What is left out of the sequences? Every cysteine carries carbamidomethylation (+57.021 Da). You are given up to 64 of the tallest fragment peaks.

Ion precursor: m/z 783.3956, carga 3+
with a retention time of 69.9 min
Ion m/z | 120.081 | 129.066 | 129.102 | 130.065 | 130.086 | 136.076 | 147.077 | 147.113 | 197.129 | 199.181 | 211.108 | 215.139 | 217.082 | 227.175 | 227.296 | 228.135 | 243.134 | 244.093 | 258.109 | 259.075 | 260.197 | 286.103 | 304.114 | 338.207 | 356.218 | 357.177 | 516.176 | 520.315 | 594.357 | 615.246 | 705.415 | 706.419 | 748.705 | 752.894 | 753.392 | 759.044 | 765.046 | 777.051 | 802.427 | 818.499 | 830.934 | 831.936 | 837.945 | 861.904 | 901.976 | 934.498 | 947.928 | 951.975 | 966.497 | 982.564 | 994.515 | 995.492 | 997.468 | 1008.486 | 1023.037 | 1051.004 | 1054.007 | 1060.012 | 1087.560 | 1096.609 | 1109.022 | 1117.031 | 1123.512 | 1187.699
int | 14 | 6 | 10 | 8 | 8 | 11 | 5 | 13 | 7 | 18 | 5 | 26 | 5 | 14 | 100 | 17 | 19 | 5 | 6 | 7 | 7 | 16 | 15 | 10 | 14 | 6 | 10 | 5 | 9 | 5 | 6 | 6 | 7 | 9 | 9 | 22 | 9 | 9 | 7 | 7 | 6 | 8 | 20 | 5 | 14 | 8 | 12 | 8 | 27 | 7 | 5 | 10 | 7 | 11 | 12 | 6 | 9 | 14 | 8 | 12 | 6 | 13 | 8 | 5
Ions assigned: 129.102 y1-H2O, 130.086 y1-NH3, 147.077 a2, 147.113 y1, 286.103 b3-H2O, 304.114 b3, 520.315 y4, 752.894 y13++, 753.392 y13++ 13C, 802.427 y14++, 837.945 y15++, 901.976 y16++, 934.498 y17-CH4SO++, 966.497 y17++, 1023.037 y18++, 1087.560 y19++
Proposed sequence: SSEIEQAVQSLDRNGVDLLM[+15.9949]K (confidence 90%)
PTMs: oxidation on M20
Mass error: -1.7 ppm
Matched intensity: 26%
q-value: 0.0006
Organism: Homo sapiens
Neutral mass: 2347.165 Da
Residues the ladder does not order: Q9-D17, L18-M20

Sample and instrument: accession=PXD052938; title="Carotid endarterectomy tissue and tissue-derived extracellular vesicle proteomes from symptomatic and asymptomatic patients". Sample: Homo sapiens. The digesting enzyme was trypsin. Run on Orbitrap Exploris 480, fragmented with HCD.